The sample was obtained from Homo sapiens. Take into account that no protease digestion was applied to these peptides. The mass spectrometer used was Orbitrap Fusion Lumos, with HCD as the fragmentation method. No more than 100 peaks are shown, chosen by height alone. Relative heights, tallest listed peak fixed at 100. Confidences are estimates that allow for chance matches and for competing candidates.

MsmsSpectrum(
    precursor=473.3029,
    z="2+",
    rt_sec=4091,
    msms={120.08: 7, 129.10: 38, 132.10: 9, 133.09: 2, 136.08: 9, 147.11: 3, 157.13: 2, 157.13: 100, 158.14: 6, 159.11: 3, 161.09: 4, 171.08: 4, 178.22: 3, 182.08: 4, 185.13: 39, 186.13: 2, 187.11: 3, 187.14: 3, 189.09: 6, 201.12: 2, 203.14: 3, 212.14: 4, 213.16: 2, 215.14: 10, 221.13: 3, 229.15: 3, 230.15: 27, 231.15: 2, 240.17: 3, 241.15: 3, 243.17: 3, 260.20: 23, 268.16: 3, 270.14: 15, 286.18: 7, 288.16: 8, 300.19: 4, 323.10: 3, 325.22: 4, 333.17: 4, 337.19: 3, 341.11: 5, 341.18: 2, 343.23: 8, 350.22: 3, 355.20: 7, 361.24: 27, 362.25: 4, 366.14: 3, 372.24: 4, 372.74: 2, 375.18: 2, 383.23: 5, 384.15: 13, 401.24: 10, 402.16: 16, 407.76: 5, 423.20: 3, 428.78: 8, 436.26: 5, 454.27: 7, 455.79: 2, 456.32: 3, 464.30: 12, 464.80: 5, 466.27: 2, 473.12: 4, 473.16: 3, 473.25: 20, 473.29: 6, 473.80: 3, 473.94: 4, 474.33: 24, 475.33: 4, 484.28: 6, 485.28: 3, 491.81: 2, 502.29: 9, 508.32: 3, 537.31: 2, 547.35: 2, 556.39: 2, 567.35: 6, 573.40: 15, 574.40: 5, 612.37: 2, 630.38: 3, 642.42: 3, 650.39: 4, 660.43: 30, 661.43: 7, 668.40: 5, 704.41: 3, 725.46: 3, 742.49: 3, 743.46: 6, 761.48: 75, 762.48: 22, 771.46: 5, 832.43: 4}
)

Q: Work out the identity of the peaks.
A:
157.13,a2
761.48,y7
185.13,b2
660.43,y6
230.15,int(TK)
361.24,y3
260.20,y2
762.48,y7 M+1
573.40,y5
270.14,int(TSV-H2O)
464.30,p-H2O²⁺
215.14,int(LT)
401.24,int(LTSV)
132.10,y1
288.16,int(TSV)
343.23,y3-H2O
428.78,y8-H2O²⁺
286.18,b3
454.27,b5-H2O
661.43,y6 M+1
355.20,b4-H2O
189.09,int(TS)
158.14,a2 M+1
743.46,y7-H2O
567.35,b6-H2O
407.76,b8²⁺
574.40,y5 M+1
464.80,p-H2O²⁺ M+1
668.40,b7-H2O
161.09,int(TS-CO)
372.24,y7-H2O²⁺
171.08,int(TS-H2O)
212.14,int(TK-H2O)
362.25,y3 M+1
300.19,int(SVL)
187.11,int(SV)
159.11,int(SV-CO)
268.16,b3-H2O
243.17,y2-NH3
456.32,y4-H2O
229.15,y4-NH3²⁺
187.14,int(LT-CO)
642.42,y6-H2O
372.74,y7-H2O²⁺ M+1
213.16,int(VL)
231.15,int(TK) M+1
186.13,b2 M+1

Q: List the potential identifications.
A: {"ALTSVLTKI": 0.99}

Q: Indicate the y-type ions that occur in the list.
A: y1, y2, y3, y5, y6 and y7.

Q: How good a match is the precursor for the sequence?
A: The m/z should be 473.3026 in theory, so the error is +0.6 ppm.